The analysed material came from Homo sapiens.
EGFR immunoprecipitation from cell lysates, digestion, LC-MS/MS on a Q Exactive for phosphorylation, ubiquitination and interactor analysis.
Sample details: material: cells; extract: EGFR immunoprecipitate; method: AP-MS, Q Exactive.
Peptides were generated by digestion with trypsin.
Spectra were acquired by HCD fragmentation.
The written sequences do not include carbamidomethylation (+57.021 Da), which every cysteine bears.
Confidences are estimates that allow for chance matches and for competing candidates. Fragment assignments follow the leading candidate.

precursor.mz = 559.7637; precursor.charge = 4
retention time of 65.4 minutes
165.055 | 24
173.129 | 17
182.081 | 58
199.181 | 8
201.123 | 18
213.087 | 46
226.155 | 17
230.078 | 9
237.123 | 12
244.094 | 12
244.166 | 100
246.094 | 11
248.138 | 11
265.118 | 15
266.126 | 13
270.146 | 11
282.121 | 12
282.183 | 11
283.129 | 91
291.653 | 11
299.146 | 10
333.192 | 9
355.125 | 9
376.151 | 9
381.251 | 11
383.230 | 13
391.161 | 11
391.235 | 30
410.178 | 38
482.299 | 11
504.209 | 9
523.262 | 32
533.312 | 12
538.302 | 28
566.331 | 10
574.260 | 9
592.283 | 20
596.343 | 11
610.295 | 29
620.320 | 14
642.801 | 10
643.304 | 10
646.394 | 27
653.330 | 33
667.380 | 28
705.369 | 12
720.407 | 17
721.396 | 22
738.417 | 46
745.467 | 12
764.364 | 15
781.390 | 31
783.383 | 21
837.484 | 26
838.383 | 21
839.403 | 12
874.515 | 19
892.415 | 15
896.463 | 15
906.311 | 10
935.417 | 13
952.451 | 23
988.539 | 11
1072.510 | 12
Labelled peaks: y2 244.166; y3 391.235; y4 538.302; y5 653.330; y6 781.390; y8 1072.510; y10(2+) 642.801; b3 282.121; b4 410.178; b5 523.262; b6 610.295; b9 952.451; y2-18 226.155; y6-17 764.364; y7-17 892.415; b6-18 592.283; b7-18 705.369; b9-17 935.417; b11-17(2+) 574.260; int(PDY) 376.151; int(QDF) 391.161; int(PDYQ) 504.209; y10(2+) iso1 643.304
Putative peptide: GSHQISLDNPDYQQDFFPK
Match probability: 99%
Modifications: none | Error: +1.1 ppm | Bonds covered: 11 of 18 | Protein: Epidermal growth factor receptor (EGFR, P00533) | Location: 1161-1179 | Residues the ladder does not order: G1-H3, L7-N9, P10-D11, Y12-Q13, P18-K19